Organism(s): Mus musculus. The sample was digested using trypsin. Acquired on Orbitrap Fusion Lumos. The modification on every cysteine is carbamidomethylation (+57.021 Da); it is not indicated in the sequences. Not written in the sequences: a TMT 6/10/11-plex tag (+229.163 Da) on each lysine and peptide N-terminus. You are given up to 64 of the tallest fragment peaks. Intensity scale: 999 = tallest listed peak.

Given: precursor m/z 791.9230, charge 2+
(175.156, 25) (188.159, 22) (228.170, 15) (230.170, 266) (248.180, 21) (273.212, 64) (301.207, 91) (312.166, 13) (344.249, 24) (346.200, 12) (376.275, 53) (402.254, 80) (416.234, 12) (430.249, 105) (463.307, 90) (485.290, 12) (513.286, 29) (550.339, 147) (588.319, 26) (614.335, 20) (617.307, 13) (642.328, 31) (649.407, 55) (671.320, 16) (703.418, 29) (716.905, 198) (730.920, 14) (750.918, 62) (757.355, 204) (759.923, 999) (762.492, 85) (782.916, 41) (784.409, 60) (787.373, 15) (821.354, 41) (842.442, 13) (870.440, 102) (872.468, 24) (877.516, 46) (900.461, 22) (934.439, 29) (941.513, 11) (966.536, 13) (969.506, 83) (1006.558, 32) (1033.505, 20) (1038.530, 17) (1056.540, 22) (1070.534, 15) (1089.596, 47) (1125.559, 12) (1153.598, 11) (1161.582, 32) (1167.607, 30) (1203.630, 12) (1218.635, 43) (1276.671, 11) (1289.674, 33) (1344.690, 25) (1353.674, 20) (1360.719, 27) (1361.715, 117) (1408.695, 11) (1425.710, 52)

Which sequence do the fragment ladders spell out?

Precursor record: m/z 791.9230 | charge 2+ | neutral mass 1581.831 Da.

We read the y series from the C-terminus, starting from water plus a proton (19.018):
y1 376.275: +357.257 = K(+229.16)
y2 463.307: +87.032 = S
y3 550.339: +87.032 = S
y4 649.407: +99.068 = V
y5 762.492: +113.085 = L/I
y6 877.516: +115.024 = D
y7 1006.558: +129.042 = E
y8 1153.598: +147.040 = M(+15.99)
Step from the last y ion to MH+: 429.24 = a gap that may be A + E, after taking off the terminal +229.16 (this step gives no order)

Series: b; read from: N-terminus; start: a proton (1.007):
b1 301.207: +300.200 = A with the terminal +229.16
b2 430.249: +129.042 = E
b? 821.354: +391.105 = a gap (residues unknown)
b? 934.439: +113.085 = L/I
b? 1033.505: +99.066 = V
Interval from the last b ion to the full peptide (MH+ less H2O): 531.32 = a gap (residues unknown)

Answer: the peptide is AEM(+15.99)EDLVSSK, with calculated mass 1581.833 Da. The ladders do not distinguish L from I.

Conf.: 0.99
Ion assignments: 230.170 whole tag | 273.212 a1 | 301.207 b1 | 376.275 y1 | 402.254 a2 | 430.249 b2 | 463.307 y2 | 513.286 b3-CH4SO | 550.339 y3 | 642.328 b4-CH4SO | 649.407 y4 | 757.355 b5-CH4SO | 759.923 precursor-CH4SO(2+) | 762.492 y5 | 782.916 precursor-H2O(2+) | 821.354 b5 | 870.440 b6-CH4SO | 877.516 y6 | 934.439 b6 | 969.506 b7-CH4SO | 1006.558 y7 | 1033.505 b7 | 1056.540 b8-CH4SO | 1089.596 y8-CH4SO | 1153.598 y8 | 1218.635 y9-CH4SO